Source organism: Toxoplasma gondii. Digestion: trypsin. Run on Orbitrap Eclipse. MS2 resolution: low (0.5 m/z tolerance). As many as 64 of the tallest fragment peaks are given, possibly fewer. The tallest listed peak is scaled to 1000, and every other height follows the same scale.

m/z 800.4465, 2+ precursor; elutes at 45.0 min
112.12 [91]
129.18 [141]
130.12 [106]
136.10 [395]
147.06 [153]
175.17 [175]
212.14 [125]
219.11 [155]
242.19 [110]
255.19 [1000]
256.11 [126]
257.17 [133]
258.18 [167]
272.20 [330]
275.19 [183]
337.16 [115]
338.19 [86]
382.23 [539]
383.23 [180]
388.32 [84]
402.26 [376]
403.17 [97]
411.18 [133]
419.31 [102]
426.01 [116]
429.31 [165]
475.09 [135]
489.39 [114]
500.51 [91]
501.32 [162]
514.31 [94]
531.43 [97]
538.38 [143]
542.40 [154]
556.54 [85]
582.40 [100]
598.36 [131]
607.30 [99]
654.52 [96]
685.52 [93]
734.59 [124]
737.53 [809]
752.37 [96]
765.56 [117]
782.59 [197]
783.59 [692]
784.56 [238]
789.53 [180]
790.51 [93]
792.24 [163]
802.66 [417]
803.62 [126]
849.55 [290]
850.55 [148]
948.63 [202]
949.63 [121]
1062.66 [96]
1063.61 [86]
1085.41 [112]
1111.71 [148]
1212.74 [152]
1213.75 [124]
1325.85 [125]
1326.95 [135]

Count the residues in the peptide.
It has 14 residues.

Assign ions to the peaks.
y1+ at 147.06 | y2+ at 275.19 | y3+ at 388.32 | y4+ at 489.39 | y9+ at 1062.66 | b5+ at 538.38 | b7+ at 734.59 | b8+ at 849.55 | b9+ at 948.63 | b10+ at 1111.71 | b10++ at 556.54 | b11+ at 1212.74 | b12+ at 1325.85 | y2-H2O+ at 257.17 | y2-NH3+ at 258.18 | a1+ or y1-H2O+ at 129.18 | imm(Y) at 136.10 | b8+ iso1 at 850.55 | b9+ iso1 at 949.63

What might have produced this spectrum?
RNVPAPVDVYTIQK
Probability: 98%

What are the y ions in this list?
y1, y2, y3, y4 and y9.

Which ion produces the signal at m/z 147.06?
m/z 147.06 is due to y1+, that is, the last residue (K), charge 1+.